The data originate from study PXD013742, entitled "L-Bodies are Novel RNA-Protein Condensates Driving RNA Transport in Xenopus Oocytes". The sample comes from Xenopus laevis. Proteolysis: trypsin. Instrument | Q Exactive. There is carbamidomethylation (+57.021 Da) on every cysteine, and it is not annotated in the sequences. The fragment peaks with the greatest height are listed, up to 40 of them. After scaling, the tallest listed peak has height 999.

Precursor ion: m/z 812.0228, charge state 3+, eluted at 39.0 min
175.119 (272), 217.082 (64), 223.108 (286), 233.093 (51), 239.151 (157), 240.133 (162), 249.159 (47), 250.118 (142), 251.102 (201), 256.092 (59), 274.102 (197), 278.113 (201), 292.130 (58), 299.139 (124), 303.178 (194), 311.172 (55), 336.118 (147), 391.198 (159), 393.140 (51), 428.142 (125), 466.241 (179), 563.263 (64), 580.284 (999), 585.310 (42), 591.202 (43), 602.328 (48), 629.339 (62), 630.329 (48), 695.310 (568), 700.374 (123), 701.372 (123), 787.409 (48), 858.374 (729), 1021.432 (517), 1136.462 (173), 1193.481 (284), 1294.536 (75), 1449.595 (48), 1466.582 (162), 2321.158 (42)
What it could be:
1) QKNYLASYGDTGDYYDNYQR, 99%
Precursor error: -1.8 ppm | Bonds covered: 11 of 19 | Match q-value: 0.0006 | Precursor neutral mass: 2433.047 Da | Stretches of unproven order: Q1-Y8, G9-D10
Peak annotations: 175.119 = y1, 217.082 = int DT, 223.108 = int SY-CO, 233.093 = int SY-H2O, 239.151 = b2-H2O, 240.133 = b2-NH3, 250.118 = int NY-CO, 251.102 = int SY, 256.092 = int GDT-H2O, 274.102 = int GDT, 278.113 = int NY, 292.130 = int YQ, 303.178 = y2, 336.118 = int YGD, 391.198 = int NYL, 393.140 = int YDN, 466.241 = y3, 580.284 = y4, 629.339 = b5-H2O, 630.329 = b5-NH3, 695.310 = y5, 700.374 = b6-H2O, 787.409 = b7-H2O, 858.374 = y6, 1021.432 = y7, 1136.462 = y8, 1193.481 = y9, 1294.536 = y10, 1466.582 = y12